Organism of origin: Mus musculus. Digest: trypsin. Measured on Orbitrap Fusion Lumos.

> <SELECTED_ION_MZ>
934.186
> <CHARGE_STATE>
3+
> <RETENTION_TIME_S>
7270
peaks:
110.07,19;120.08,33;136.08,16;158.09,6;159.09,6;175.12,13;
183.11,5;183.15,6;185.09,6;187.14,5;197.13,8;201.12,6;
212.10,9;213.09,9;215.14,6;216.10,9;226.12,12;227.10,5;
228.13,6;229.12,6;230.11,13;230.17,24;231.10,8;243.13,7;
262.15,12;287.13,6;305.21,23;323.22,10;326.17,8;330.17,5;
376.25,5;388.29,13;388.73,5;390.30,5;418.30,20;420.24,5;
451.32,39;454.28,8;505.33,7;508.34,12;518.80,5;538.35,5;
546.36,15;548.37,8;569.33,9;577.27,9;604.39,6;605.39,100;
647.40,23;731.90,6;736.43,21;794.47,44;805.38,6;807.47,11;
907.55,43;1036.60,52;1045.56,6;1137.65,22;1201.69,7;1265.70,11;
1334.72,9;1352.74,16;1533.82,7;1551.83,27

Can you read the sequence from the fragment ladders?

At charge 3+, a precursor m/z of 934.186 gives a neutral mass of 2799.536 Da.

y series, reading in from the C-terminus, initial value water plus a proton (19.018):
y1 451.32: +432.30 = K(+304.21)
y2 508.34: +57.02 = G
y3 605.39: +97.05 = P
y4 736.43: +131.04 = M
y5 807.47: +71.04 = A
Taking the last y ion from MH+ leaves 1993.07 = a gap (residues unknown)

The b ions, taken from the N-terminus, build up from a proton (1.007):
b1 418.30: +417.29 = L/I with the terminal +304.21
b2 546.36: +128.06 = Q
b3 647.40: +101.04 = T
b4 794.47: +147.07 = F
b5 907.55: +113.08 = L/I
b6 1036.60: +129.05 = E
b7 1137.65: +101.05 = T
b8 1265.70: +128.05 = Q
b9 1352.74: +87.04 = S
b11 1551.83: +199.09 = a gap that could be A + Q

Joining the ladders at b 1551.83 and y 807.47: 442.25 = a gap (residues unknown)

These steps get as far as (tmtpro)-LQTFLETQS<199.09><442.25>AMPGK(tmtpro), leaving the gaps open. L = Leu or Ile.

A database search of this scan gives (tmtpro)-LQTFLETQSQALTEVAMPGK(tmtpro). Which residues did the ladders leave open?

The gap of 199.09 is QA, calculated 199.096.
The gap of 442.25 is LTEV, calculated 442.243.
Total: 2799.534 Da calculated, 2799.536 Da from the precursor.

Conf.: confident, 99%
Fragment annotation:
y1: 451.32
y2: 508.34
y3: 605.39
y4: 736.43
y5: 807.47
b1: 418.30
b2: 546.36
b3: 647.40
b4: 794.47
b5: 907.55
b6: 1036.60
b7: 1137.65
b8: 1265.70
b9: 1352.74
b11: 1551.83
b9-H2O: 1334.72
b11-H2O: 1533.82
a1: 390.30
int. LT-CO: 187.14
int. LT-H2O: 197.13
int. EV-CO: 201.12
int. QT-H2O: 212.10
int. ET-H2O: 213.09
int. LT: 215.14
int. QS: 216.10
int. EV: 229.12
int. QT: 230.11
int. ET: 231.10
int. LE: 243.13
int. SQA: 287.13
int. TEV: 330.17
Imm-F: 120.08
intact tag: 305.21